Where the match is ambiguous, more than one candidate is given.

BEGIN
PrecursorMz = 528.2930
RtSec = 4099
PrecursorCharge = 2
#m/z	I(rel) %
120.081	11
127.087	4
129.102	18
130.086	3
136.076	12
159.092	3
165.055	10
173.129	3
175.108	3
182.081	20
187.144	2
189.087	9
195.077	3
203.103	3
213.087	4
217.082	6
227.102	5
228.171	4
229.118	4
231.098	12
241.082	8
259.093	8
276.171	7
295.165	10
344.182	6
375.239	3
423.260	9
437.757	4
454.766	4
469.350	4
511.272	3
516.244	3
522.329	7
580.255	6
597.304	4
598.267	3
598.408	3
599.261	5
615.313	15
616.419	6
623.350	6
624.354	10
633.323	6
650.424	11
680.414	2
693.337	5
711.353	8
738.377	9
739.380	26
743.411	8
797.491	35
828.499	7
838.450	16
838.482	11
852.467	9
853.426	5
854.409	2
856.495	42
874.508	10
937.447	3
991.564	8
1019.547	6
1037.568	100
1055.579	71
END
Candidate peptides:
#1 EEFKVKLY: 99%
PTMs: none
Mass error: +1.5 ppm
Matched intensity: 46%
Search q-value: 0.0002
Protein match: 17S U2 SnRNP complex component HTATSF1 (HTATSF1, O43719)
Residues: 166-173
Neutral mass: 1054.571 Da
Order not shown by the fragments: none
Ions assigned:
120.08  imm. F
136.08  imm. Y
182.08  y1
231.10  a2
241.08  b2-H2O
259.09  b2
295.17  y2
375.24  internal-FKV
423.26  y3
437.76  b7 2+
454.77  y7-H2O 2+
469.35  internal-KVKL
516.24  b4-H2O
522.33  y4
615.31  b5-H2O
633.32  b5
650.42  y5
743.41  b6-H2O
797.49  y6
856.50  b7-H2O
874.51  b7
1055.58  precursor

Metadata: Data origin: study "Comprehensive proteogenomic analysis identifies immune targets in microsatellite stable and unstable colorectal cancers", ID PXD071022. The biological material was derived from Homo sapiens. No enzymatic digestion preceded the measurement of these peptides. The instrument in this experiment was Orbitrap Ascend.